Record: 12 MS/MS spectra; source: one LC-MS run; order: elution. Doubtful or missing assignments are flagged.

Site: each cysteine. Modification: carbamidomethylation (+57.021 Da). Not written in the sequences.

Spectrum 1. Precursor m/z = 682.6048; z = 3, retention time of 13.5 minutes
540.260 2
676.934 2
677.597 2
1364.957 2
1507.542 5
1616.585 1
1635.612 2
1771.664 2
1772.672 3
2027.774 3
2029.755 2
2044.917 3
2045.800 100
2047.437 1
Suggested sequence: SSVHQPGSHY(+79.97)CQGCAYK [speculative] / SSVHQPGSHYCQGCAY(+79.97)K [speculative]
These differ only in where the modification sits.
Identified fragments, taking the likeliest candidate:
  1507.54 y12
  1635.61 y13 +Q
  1772.67 y14 +H
  676.93 p-NH3^3
  2045.80 p

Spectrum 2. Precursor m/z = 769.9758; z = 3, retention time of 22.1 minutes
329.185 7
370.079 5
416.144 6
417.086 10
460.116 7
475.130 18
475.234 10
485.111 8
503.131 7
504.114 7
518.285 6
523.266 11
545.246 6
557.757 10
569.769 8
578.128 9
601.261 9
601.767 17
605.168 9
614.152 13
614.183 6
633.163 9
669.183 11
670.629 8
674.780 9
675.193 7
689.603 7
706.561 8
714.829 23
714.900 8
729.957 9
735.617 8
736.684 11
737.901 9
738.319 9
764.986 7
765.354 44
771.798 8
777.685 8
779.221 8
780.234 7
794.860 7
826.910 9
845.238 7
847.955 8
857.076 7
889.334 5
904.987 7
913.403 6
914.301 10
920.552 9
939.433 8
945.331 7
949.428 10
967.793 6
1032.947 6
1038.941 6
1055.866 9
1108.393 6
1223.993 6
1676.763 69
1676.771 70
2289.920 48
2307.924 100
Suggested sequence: Y(+79.97)GDSEFTVQSTTGHCVHM(+15.99)R [good]
Identified fragments:
  557.76 y9^2
  601.26 y10^2 +S
  714.83 y12^2 +VQ
  765.35 y13^2 +T
  1676.76 y14 +F
  1032.95 y18^2
  779.22 b6
  485.11 b4-H2O
  614.15 b5-H2O
  2307.92 p
  329.19 internal TVQ

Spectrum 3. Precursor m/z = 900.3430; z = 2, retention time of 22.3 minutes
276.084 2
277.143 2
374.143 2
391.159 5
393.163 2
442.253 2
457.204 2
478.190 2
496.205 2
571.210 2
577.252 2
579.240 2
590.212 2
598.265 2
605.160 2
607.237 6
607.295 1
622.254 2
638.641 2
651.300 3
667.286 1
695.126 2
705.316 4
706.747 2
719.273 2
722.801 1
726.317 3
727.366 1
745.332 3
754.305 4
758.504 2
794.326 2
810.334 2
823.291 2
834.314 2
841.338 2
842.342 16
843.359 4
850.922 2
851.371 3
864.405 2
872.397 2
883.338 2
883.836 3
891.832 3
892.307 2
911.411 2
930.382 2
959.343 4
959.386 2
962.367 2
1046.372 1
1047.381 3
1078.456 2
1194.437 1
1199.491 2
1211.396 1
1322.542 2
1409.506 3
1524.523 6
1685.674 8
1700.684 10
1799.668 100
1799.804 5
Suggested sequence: FQDSEFSS(+79.97)SQGEDEK [tentative] / FQDSEFSSS(+79.97)QGEDEK [tentative]
These differ only in where the modification sits.
Identified fragments, taking the likeliest candidate:
  577.25 y5
  705.32 y6 +Q
  959.34 y8 +S(+79.97)S
  1046.37 y9 +S
  391.16 b3 +FQD
  478.19 b4 +S
  607.24 b5 +E
  754.31 b6 +F
  841.34 b7 +S
  1409.51 b12
  1524.52 b13 +D
  590.21 b5-NH3
  579.24 a5
  726.32 a6
  891.83 p-NH3^2
  1799.67 p

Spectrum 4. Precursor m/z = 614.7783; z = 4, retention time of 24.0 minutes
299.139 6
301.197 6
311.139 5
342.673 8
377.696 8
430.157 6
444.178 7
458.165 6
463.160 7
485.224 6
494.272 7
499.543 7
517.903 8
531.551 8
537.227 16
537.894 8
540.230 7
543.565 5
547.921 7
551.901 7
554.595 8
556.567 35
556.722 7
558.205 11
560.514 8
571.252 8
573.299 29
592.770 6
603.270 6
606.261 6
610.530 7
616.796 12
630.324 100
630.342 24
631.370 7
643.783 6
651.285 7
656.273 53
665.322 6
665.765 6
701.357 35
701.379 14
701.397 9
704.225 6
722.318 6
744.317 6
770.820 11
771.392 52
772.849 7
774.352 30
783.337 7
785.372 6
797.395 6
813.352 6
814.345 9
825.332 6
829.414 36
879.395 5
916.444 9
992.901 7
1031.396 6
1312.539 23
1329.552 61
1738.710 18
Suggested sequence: S(+79.97)HTSEGAHLDITPNSGAAGNSAGPK [fair] / SHTS(+79.97)EGAHLDITPNSGAAGNSAGPK [speculative]
These differ only in where the modification sits.
Identified fragments, taking the likeliest candidate:
  573.30 y6
  630.32 y7 +G
  701.36 y8 +A
  829.41 y10 +GA
  916.44 y11 +S
  558.21 b10^2
  1329.55 b12 +IT
  770.82 b14^2 +PN
  814.35 b15^2 +S
  342.67 y8-NH3^2
  377.70 y9-H2O^2
  656.27 b12-H2O^2
  1738.71 b17-NH3
  610.53 p-NH3^4

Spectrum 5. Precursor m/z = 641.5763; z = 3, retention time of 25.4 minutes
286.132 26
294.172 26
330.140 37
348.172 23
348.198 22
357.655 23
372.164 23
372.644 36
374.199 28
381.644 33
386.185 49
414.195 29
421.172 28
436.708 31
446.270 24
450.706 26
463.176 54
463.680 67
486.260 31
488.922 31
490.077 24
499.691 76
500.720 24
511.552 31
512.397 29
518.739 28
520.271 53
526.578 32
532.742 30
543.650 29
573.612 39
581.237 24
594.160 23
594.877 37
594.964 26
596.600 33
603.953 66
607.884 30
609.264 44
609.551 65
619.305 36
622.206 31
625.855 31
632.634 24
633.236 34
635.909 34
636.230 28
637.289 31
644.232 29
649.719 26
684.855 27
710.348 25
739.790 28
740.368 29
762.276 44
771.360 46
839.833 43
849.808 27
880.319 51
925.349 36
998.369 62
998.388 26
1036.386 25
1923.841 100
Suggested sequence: FAQHGT(+79.97)FEYEY(+79.97)SQR [good]
Identified fragments:
  633.24 y4
  762.28 y5 +E
  381.64 y5^2
  925.35 y6 +Y
  463.18 y6^2
  998.37 b8
  499.69 b8^2
  372.64 y5-H2O^2
  1036.39 y7-H2O
  739.79 y11-H3PO4^2
  330.14 b3-NH3
  771.36 b7-H3PO4
  386.19 b7-H3PO4^2
  450.71 b8-H3PO4^2
  635.91 p-NH3^3

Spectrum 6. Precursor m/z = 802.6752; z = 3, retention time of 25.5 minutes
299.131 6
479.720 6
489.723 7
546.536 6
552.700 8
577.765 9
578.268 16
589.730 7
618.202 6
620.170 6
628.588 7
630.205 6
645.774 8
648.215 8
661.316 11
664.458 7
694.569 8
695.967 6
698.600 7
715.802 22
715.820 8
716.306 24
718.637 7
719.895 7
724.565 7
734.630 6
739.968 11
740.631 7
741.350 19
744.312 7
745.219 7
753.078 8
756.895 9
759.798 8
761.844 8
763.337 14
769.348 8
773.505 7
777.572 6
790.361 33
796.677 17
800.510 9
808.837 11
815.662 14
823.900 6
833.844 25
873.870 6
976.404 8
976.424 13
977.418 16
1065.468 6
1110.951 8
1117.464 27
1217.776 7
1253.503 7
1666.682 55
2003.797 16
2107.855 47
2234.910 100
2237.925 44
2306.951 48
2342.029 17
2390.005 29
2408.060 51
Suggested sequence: VAQY(+79.97)VVREEEM(+15.99)GEEEEVER [firm]
Identified fragments:
  661.32 y5
  790.36 y6 +E
  976.42 y8 +GE
  1666.68 y13
  833.84 y13^2
  2107.86 y16 +Y(+79.97)VV
  2306.95 y18 +AQ
  577.77 b9^2
  715.80 b11^2 +EM(+15.99)
  744.31 b12^2 +G
  808.84 b13^2 +E
  2003.80 b16 +EEE
  796.68 p-H2O^3
  716.31 b11^2+i

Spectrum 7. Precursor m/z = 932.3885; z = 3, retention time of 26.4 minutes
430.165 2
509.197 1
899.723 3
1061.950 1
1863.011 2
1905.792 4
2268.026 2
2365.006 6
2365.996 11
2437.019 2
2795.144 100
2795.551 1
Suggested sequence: unassigned

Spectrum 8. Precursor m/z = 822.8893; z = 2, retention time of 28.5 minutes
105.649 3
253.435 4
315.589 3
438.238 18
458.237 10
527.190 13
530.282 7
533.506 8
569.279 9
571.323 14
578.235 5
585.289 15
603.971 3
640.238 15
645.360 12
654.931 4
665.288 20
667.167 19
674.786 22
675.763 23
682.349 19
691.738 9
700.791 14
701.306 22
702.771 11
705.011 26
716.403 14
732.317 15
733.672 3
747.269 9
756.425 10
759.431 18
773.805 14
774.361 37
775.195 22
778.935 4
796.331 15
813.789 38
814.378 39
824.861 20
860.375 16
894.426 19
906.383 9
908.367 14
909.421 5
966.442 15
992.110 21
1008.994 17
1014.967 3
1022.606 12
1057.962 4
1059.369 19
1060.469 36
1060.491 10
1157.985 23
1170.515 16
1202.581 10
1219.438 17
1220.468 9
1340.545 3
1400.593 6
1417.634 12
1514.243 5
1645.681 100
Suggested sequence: QVVEEPS(+79.97)PQLPADR [good]
Identified fragments:
  458.24 y4
  571.32 y5 +L
  1060.49 y9
  1417.63 y12 +VEE
  585.29 b5
  682.35 b6 +P
  1400.59 y12-NH3
  438.24 b4-H2O
  1170.52 b10-NH3
  814.38 p-NH3^2

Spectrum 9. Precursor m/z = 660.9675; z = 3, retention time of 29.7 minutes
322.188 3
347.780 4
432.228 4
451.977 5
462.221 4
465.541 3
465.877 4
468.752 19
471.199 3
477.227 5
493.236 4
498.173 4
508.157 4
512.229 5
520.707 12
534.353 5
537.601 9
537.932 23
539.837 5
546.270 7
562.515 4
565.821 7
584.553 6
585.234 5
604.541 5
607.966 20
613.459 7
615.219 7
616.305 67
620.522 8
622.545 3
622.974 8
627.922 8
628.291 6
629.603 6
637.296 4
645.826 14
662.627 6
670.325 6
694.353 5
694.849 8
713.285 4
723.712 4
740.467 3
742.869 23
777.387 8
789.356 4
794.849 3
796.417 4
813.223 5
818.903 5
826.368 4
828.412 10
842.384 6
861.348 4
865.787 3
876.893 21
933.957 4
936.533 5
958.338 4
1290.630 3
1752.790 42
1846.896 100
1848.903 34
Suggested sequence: EVTS(+79.97)PPPEEDRFQELK [good]
Identified fragments:
  1290.63 y10
  645.83 y10^2
  694.35 y11^2 +P
  742.87 y12^2 +P
  826.37 y13^2 +S(+79.97)
  1752.79 y14 +T
  876.89 y14^2
  861.35 b14^2
  637.30 y10-NH3^2
  777.39 y13-H3PO4^2
  694.85 y11^2+i

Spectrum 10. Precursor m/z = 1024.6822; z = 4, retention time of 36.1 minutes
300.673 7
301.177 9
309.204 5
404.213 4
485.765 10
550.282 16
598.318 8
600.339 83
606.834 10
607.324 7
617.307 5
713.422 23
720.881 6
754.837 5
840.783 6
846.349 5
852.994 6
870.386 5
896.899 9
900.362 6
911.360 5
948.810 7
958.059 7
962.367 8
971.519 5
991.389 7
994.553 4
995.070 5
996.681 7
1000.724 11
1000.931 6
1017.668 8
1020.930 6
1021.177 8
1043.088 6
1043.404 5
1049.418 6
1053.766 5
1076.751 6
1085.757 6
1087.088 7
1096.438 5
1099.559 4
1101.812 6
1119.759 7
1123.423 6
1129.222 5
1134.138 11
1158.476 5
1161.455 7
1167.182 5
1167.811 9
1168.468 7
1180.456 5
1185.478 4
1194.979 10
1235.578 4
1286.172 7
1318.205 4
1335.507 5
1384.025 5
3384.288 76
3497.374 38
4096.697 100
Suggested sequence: LKNGFPHPEPDCNPSEAAS(+79.97)EESNS(+79.97)EIEQEIPVEQK [speculative] / LKNGFPHPEPDCNPSEAASEES(+79.97)NS(+79.97)EIEQEIPVEQK [speculative] / LKNGFPHPEPDCNPSEAAS(+79.97)EES(+79.97)NSEIEQEIPVEQK [speculative] / LKNGFPHPEPDCNPS(+79.97)EAASEESNS(+79.97)EIEQEIPVEQK [speculative]
These differ only in where the modification sits.
Identified fragments, taking the likeliest candidate:
  404.21 y3 +EQK
  600.34 y5 +PV
  300.67 y5^2
  713.42 y6 +I
  485.77 y8^2 +QE
  1099.56 y9 +E
  550.28 y9^2
  606.83 y10^2 +I
  754.84 y12^2 +S(+79.97)E
  598.32 y10-NH3^2
  1194.98 y20-NH3^2
  1185.48 b21-NH3^2

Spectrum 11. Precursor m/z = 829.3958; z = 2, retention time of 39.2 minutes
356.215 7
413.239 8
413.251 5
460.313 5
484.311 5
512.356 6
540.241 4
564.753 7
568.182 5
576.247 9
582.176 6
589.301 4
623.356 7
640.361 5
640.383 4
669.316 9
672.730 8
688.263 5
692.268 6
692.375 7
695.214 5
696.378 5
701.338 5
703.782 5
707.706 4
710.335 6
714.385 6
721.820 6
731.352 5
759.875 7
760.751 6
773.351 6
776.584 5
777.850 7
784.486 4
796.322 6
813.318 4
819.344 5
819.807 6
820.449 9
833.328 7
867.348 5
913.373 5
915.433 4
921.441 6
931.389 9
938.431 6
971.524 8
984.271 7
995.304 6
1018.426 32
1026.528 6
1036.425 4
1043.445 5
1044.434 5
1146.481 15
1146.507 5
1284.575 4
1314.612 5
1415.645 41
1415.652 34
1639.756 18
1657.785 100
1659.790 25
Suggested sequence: LEIGVQSVY(+79.97)EDVAR [firm]
Identified fragments:
  589.30 y5
  931.39 y7 +VY(+79.97)
  1018.43 y8 +S
  1146.48 y9 +Q
  1415.65 y12 +IGV
  356.22 b3 +LEI
  413.24 b4 +G
  640.36 b6 +VQ
  913.37 y7-H2O
  1284.58 y11-H2O
  1657.79 p

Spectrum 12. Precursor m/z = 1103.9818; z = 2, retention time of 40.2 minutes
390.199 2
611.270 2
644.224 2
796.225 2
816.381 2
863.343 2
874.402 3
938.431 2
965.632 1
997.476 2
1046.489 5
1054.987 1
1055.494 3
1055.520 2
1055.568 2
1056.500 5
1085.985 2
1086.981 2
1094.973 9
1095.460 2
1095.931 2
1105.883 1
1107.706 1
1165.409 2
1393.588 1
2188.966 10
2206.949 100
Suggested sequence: ESDQTLAALLS(+79.97)PKES(+79.97)SGGEK [tentative] / ESDQTLAALLS(+79.97)PKESS(+79.97)GGEK [tentative]
These differ only in where the modification sits.
Identified fragments, taking the likeliest candidate:
  390.20 y4
  644.22 y6 +S(+79.97)S
  1165.41 y10
  874.40 y16^2
  938.43 y17^2 +Q
  816.38 b8
  1054.99 p-H3PO4^2
  1094.97 p-H2O^2
  1095.46 p-NH3^2
  2206.95 p
  1055.49 p-H3PO4^2+i

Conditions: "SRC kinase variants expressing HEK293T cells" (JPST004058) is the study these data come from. Origin (species): Homo sapiens. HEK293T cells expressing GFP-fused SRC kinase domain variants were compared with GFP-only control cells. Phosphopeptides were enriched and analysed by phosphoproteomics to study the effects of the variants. Recorded for this sample: strain: HEK293T; material: cell lysate; extract: TiO2 phosphopeptide enrichment. The digestion used trypsin.